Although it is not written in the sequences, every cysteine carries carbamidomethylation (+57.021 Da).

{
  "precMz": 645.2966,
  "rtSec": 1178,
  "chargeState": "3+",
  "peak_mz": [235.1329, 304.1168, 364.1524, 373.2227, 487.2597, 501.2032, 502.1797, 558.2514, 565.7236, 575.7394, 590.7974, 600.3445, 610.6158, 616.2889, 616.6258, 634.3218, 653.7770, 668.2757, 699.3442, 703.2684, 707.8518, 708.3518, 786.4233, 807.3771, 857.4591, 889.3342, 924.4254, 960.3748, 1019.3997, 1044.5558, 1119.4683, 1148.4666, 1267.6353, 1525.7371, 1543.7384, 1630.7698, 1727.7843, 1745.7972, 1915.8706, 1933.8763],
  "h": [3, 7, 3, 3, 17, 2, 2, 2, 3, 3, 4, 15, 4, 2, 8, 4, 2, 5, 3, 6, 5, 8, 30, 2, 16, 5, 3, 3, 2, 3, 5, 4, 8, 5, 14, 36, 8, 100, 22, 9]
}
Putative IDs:
1. STDSEFSHWAWINTPR - very strong
Elemental formula: C87H120N24O27
Precursor error: -3.9 ppm
Matched intensity: 79%
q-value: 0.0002
From protein: Alkyl hydroperoxide reductase/ Thiol specific antioxidant/ Mal allergen (Amuc_1321, B2UKM2)
Species: Akkermansia muciniphila
Observed mass: 1932.868 Da
Order not fixed by the main ion series: H8-W9, T14-R16
Matched peaks:
ion	m/z
y3	373.2227
y4	487.2597
y5	600.3445
y6	786.4233
y7	857.4591
y9(2+)	590.7974
y10	1267.6353
y10(2+)	634.3218
y11(2+)	707.8518
y12	1543.7384
y13	1630.7698
y14	1745.7972
y15(3+)	616.2889
b3	304.1168
b10	1148.4666
y11-NH3(2+)	699.3442
y12-H2O	1525.7371
y13-NH3(2+)	807.3771
y14-H2O	1727.7843
b5-H2O	502.1797
b10-H2O(2+)	565.7236
precursor	1933.8763
y11(2+) M+1	708.3518

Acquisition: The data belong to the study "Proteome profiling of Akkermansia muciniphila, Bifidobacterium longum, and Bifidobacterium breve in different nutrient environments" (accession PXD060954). The sample derives from Akkermansia muciniphila ATCC BAA-835. Sample details: strain: ATCC BAA-835; treatment: monoculture; medium: BHI base medium; material: cell pellet; time: 24 h. The peptides come from proteins digested with trypsin. Instrument: timsTOF Pro.